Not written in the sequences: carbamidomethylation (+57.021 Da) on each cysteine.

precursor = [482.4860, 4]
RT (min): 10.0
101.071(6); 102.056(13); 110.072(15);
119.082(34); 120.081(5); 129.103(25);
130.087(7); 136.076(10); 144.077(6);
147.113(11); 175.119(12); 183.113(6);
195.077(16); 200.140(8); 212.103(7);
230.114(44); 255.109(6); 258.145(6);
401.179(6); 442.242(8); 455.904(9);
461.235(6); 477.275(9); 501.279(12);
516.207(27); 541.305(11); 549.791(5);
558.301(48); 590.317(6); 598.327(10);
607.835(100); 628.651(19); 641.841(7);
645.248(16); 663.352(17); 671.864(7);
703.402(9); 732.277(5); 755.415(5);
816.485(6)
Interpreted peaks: {"147.113": "y1 +K", "703.402": "y6", "816.485": "y7 +L", "477.275": "y8++ +H", "541.305": "y10++ +GA", "598.327": "y11++ +N", "641.841": "y12++ +S", "401.179": "b3 +DRE", "516.207": "b4 +D", "645.248": "b5 +E", "732.277": "b6 +S", "129.103": "y1-H2O", "130.087": "y1-NH3", "258.145": "y2-H2O", "255.109": "b2-NH3", "102.056": "immonium E", "110.072": "immonium H"}
Putative peptide: DREDESNGAHLAEKVEK
Reliability: confident
Alternative assignments: none in contention
Modifications: none
Chemical formula: C78H127N25O32
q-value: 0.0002
Organism: Plasmodium falciparum
Neutral mass: 1925.915 Da

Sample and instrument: The biological material was derived from Plasmodium falciparum 3D7. Recorded for this sample: strain: 3D7; material: gametocytes; extract: acid-extracted histones, in-gel digest. Protease used: trypsin. For these measurements the instrument was Q Exactive Plus.